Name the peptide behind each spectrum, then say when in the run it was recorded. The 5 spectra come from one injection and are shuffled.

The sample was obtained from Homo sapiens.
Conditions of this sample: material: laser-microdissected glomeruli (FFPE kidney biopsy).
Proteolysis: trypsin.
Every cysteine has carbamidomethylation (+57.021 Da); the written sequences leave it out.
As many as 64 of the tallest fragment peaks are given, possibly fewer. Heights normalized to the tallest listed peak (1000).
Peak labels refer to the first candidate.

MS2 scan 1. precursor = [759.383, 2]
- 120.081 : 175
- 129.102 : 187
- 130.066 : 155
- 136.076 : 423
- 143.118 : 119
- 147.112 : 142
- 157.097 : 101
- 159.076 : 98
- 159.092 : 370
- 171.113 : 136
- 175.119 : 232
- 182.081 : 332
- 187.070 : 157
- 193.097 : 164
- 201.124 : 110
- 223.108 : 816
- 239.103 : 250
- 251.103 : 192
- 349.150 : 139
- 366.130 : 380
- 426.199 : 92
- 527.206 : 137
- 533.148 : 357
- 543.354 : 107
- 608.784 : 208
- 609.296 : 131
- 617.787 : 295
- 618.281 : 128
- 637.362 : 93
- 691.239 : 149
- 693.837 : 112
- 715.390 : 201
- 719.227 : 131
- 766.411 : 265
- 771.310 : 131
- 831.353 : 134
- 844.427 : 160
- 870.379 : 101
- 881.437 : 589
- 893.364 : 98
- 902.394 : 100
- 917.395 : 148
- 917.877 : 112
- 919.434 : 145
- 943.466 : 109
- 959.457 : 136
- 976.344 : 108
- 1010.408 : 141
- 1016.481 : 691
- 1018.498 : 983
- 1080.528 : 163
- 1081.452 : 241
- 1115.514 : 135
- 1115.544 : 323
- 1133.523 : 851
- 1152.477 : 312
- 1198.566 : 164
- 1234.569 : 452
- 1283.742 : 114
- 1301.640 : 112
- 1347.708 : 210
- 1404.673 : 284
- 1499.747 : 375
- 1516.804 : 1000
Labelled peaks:
m/z 175.12: y1
m/z 637.36: y5
m/z 766.41: y6
m/z 881.44: y7
m/z 1018.50: y8
m/z 1133.52: y9
m/z 1234.57: y10
m/z 617.79: y10^2
m/z 1404.67: y12
m/z 171.11: b2
m/z 1115.51: y9-18
m/z 608.78: y10-18^2
m/z 693.84: y12-18^2
m/z 143.12: a2
m/z 136.08: imm(Y)
Likeliest peptide: IGITN[Deamidated]HDEYSLVR
How sure: confident
Eluted at 38.4 min

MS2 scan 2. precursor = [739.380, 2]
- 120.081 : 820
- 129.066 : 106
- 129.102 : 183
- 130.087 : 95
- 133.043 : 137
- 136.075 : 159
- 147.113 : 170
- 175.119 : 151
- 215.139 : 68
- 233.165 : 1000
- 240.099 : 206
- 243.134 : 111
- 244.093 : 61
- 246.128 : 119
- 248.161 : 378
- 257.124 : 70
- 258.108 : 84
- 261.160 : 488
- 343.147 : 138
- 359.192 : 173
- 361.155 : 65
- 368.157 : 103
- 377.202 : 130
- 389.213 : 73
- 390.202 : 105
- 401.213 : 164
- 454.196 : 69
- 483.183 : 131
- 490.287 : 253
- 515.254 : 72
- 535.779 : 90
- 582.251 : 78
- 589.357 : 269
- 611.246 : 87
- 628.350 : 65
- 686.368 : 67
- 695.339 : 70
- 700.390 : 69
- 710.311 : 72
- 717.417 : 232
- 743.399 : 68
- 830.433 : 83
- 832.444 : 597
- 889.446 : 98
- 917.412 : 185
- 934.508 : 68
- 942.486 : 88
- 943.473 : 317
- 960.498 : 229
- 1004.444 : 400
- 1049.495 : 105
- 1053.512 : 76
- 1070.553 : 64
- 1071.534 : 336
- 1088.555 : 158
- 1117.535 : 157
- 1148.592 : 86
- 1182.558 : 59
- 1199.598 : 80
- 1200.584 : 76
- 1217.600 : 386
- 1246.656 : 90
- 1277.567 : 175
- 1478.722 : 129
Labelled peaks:
m/z 147.11: y1
m/z 248.16: y2
m/z 377.20: y3
m/z 490.29: y4
m/z 589.36: y5
m/z 717.42: y6
m/z 832.44: y7
m/z 960.50: y8
m/z 1088.56: y9
m/z 1217.60: y10
m/z 261.16: b2
m/z 390.20: b3
m/z 129.10: y1-18
m/z 130.09: y1-17
m/z 359.19: y3-18
m/z 700.39: y6-17
m/z 942.49: y8-18
m/z 943.47: y8-17
m/z 1070.55: y9-18
m/z 1071.53: y9-17
m/z 535.78: y9-18^2
m/z 1199.60: y10-18
m/z 1200.58: y10-17
m/z 233.17: a2
m/z 215.14: internal LE-28
m/z 240.10: internal EQ-18
m/z 243.13: internal LE
m/z 244.09: internal QN[Deamidated]
m/z 257.12: internal QQ
m/z 258.11: internal EQ
m/z 120.08: imm(F)
Likeliest peptide: FLEQQN[Deamidated]QVLQ[Deamidated]TK
How sure: probable
Eluted at 31.4 min

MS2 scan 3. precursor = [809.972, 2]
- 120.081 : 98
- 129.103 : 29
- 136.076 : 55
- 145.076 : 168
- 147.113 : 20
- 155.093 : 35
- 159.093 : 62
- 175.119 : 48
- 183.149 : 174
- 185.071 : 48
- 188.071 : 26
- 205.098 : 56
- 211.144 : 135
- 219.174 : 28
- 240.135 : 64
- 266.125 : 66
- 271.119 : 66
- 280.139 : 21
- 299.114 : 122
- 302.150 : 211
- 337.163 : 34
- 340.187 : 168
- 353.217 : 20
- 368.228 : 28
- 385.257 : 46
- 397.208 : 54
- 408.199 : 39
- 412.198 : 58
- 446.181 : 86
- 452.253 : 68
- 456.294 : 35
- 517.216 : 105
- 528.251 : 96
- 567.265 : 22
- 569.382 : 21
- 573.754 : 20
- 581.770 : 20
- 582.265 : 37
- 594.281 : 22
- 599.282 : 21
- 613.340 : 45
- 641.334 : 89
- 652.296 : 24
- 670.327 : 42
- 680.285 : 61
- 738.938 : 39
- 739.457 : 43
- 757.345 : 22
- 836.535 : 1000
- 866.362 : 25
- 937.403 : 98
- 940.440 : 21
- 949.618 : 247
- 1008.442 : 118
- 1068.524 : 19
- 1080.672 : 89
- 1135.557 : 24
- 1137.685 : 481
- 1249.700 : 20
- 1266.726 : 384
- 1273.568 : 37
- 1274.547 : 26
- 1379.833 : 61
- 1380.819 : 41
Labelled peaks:
m/z 175.12: y1
m/z 385.26: y3
m/z 456.29: y4
m/z 569.38: y5
m/z 836.54: y8
m/z 949.62: y9
m/z 1080.67: y10
m/z 1137.69: y11
m/z 1266.73: y12
m/z 1379.83: y13
m/z 738.94: y14^2
m/z 240.14: b3
m/z 353.22: b4
m/z 670.33: b7
m/z 368.23: y3-17
m/z 1249.70: y12-17
m/z 183.15: internal PL-28
m/z 211.14: internal PL
m/z 340.19: internal PLQ[Deamidated]
m/z 397.21: internal PLQ[Deamidated]G
m/z 528.25: internal PLQ[Deamidated]GM
m/z 641.33: internal PLQ[Deamidated]GML
Likeliest peptide: AAPLQ[Deamidated]GMLPGLLAPLR
How sure: confident
Eluted at 82.2 min

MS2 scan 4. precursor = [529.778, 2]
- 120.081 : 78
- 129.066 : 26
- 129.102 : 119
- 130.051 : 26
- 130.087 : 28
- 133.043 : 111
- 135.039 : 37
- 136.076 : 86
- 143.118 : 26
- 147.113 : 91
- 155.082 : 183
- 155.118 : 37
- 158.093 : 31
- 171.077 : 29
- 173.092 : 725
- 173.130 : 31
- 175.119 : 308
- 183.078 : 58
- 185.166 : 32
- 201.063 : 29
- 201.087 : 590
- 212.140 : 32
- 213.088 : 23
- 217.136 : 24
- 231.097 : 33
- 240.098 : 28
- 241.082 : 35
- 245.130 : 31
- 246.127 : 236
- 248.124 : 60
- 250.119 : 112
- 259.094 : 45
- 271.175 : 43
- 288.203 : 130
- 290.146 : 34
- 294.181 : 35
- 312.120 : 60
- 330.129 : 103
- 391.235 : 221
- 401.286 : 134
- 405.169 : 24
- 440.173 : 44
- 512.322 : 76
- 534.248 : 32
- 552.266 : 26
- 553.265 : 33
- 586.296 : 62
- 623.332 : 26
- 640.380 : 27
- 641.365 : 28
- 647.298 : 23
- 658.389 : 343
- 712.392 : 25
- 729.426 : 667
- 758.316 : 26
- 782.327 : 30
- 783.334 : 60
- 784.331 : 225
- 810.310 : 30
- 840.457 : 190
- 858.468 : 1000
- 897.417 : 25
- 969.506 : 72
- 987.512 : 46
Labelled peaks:
m/z 175.12: y1
m/z 288.20: y2
m/z 401.29: y3
m/z 658.39: y5
m/z 729.43: y6
m/z 858.47: y7
m/z 987.51: y8
m/z 201.09: b2
m/z 330.13: b3
m/z 158.09: y1-17
m/z 271.18: y2-17
m/z 512.32: y4-17
m/z 640.38: y5-18
m/z 641.37: y5-17
m/z 712.39: y6-17
m/z 840.46: y7-18
m/z 969.51: y8-18
m/z 183.08: b2-18
m/z 312.12: b3-18
m/z 173.09: a2
m/z 231.10: internal Q[Deamidated]E-28
m/z 241.08: internal Q[Deamidated]E-18
m/z 259.09: internal Q[Deamidated]E
Likeliest peptide: AQ[Deamidated]EAEQLLR
How sure: confident
Eluted at 27.3 min

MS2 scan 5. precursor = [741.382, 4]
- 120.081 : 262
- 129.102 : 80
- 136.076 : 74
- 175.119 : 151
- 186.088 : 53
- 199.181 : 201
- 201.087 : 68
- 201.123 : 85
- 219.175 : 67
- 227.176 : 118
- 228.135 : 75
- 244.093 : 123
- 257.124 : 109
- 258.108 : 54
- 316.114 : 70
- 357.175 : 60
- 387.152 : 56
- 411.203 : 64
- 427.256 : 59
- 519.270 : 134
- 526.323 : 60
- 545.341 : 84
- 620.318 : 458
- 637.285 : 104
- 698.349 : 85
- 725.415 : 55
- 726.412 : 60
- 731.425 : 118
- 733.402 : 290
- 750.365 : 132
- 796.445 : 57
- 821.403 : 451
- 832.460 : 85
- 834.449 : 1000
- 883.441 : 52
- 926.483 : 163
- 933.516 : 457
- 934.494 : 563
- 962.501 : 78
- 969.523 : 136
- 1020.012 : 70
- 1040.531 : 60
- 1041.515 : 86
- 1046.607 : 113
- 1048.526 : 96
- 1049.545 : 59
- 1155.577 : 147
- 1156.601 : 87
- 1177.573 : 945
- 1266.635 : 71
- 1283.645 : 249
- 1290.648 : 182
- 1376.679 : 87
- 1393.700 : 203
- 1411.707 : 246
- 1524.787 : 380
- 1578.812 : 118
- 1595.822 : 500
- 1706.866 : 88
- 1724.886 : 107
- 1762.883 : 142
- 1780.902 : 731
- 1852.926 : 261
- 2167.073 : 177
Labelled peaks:
m/z 175.12: y1
m/z 545.34: y5
m/z 731.43: y6
m/z 832.46: y7
m/z 969.52: y8
m/z 1155.58: y10
m/z 1283.65: y11
m/z 1411.71: y12
m/z 1524.79: y13
m/z 1595.82: y14
m/z 1780.90: y16
m/z 926.48: y17^2
m/z 2167.07: y20
m/z 227.18: b2
m/z 427.26: b4
m/z 526.32: b5
m/z 725.42: b7
m/z 796.45: b8
m/z 1040.53: b10
m/z 1266.64: y11-17
m/z 1393.70: y12-18
m/z 1578.81: y14-17
m/z 1706.87: y15-17
m/z 1762.88: y16-18
m/z 199.18: a2
m/z 257.12: internal AGQ
m/z 258.11: internal DAA
m/z 316.11: internal AED
m/z 387.15: internal AAED
Likeliest peptide: ILQ[Deamidated]AVQAAEDAAGQALQQADHTWATVVR
How sure: probable
Eluted at 95.0 min